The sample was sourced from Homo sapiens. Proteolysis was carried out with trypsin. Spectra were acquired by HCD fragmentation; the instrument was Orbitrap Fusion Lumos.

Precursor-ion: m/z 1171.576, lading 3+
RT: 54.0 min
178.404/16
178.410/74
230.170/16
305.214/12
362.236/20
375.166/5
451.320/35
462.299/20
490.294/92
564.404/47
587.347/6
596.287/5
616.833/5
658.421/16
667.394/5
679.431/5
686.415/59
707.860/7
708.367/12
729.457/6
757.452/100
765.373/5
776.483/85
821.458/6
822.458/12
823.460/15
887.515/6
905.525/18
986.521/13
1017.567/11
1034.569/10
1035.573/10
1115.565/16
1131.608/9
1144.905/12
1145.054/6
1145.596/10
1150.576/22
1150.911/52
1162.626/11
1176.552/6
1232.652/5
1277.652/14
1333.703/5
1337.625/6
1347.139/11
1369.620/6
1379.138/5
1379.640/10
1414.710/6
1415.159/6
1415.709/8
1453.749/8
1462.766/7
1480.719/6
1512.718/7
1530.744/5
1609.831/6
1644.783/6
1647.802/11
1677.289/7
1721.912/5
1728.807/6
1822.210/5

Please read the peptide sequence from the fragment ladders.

For precursor m/z 1171.576 and charge 3+: neutral mass 3511.706 Da.

From a start of water plus a proton (19.018), the y ions read from the C-terminal end:
y1 451.320: +432.302 = K(+304.21)
y2 564.404: +113.084 = L/I
y3 679.431: +115.027 = D
y4 776.483: +97.052 = P
y5 905.525: +129.042 = E
y6 1034.569: +129.044 = E
y7 1162.626: +128.057 = Q
y8 1277.652: +115.026 = D
y9 1414.710: +137.058 = H
Mass difference, last y ion to MH+: 2098.00 = unidentified residues

b series, reading in from the N-terminus, initial value a proton (1.007):
b1 362.236: +361.229 = G with the terminal +304.21
b2 490.294: +128.058 = Q
b3 587.347: +97.053 = P
b4 686.415: +99.068 = V
b5 757.452: +71.037 = A
b7 1017.567: +260.115 = a gap (could be L/I + M(+15.99), or P + Y, in either order)
b8 1131.608: +114.041 = N
b9 1232.652: +101.044 = T
b10 1333.703: +101.051 = T
b? 1721.912: +388.209 = unidentified residues

Joining the ladders at b 1721.912 and y 1414.710: 377.10 = unidentified residues

From these steps alone: [TMTpro]-GQPVA(260.115 Da)NTT(388.209 Da)(377.10 Da)HDQEEPDLK[TMTpro]. L = Leu or Ile.

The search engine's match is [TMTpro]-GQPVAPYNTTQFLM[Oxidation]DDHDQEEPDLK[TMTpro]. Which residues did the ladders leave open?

PY weighs 260.116, for the gap of 260.115.
QFL weighs 388.211, for the gap of 388.209.
M[Oxidation]DD weighs 377.089, for the gap of 377.10.
The peptide's calculated mass is 3511.706 Da.

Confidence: high
Annotation: 305.214 (cleaved tag), 362.236 (b1), 375.166 (internal-PYN), 451.320 (y1), 462.299 (a2), 490.294 (b2), 564.404 (y2), 587.347 (b3), 658.421 (a4), 679.431 (y3), 686.415 (b4), 707.860 (y9^2), 729.457 (a5), 757.452 (b5), 765.373 (y10^2), 776.483 (y4), 887.515 (y5-H2O), 905.525 (y5), 1017.567 (b7), 1034.569 (y6), 1035.573 (y6 13C), 1131.608 (b8), 1145.596 (y7-NH3), 1162.626 (y7), 1232.652 (b9), 1277.652 (y8), 1333.703 (b10), 1369.620 (y20-H2O^2), 1414.710 (y9), 1415.709 (y9 13C), 1512.718 (y10-NH3), 1721.912 (b13)